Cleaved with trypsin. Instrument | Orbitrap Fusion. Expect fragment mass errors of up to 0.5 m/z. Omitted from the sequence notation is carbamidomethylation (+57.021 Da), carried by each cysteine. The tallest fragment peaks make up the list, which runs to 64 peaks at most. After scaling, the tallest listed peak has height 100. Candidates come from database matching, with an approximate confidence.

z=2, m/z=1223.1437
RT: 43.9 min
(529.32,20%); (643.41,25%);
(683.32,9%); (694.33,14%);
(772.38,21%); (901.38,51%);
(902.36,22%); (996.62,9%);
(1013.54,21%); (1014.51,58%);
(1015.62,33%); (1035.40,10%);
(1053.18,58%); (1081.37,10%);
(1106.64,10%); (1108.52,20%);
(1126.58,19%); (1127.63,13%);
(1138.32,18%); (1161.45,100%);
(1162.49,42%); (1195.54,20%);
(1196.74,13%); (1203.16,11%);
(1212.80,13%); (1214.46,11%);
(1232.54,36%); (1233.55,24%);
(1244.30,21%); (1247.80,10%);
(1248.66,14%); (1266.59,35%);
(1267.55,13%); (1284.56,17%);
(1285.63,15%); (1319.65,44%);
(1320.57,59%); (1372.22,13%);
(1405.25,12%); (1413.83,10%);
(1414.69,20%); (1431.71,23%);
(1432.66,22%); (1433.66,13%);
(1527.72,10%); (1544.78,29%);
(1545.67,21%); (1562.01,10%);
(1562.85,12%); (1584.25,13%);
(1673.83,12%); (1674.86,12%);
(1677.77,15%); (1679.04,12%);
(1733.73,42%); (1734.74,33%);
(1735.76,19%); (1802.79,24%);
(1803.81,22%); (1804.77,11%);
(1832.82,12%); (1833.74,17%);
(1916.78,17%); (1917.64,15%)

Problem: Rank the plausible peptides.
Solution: GIVETIVGDELSAFLEENPTIAK [secure, 99%]

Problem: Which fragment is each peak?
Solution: 529.32 = y_5, 643.41 = y_6, 694.33 = b_7-H2O, 772.38 = y_7, 901.38 = y_8, 902.36 = y_8 M+1, 1013.54 = b_10, 1014.51 = y_9, 1015.62 = y_9 M+1, 1108.52 = b_11-H2O, 1126.58 = b_11, 1127.63 = b_11 M+1, 1138.32 = y_21 2+, 1161.45 = y_10, 1162.49 = y_10 M+1, 1195.54 = b_12-H2O, 1232.54 = y_11, 1233.55 = y_11 M+1, 1266.59 = b_13-H2O, 1267.55 = b_13-H2O M+1, 1284.56 = b_13, 1285.63 = b_13 M+1, 1319.65 = y_12, 1413.83 = b_14-H2O, 1431.71 = b_14, 1544.78 = b_15, 1545.67 = b_15 M+1, 1562.01 = y_14, 1562.85 = y_14 M+1, 1673.83 = b_16, 1674.86 = b_16 M+1, 1733.73 = y_16, 1734.74 = y_16 M+1, 1802.79 = b_17, 1803.81 = b_17 M+1, 1832.82 = y_17, 1916.78 = b_18, 1917.64 = b_18 M+1

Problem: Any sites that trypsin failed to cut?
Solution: There are none.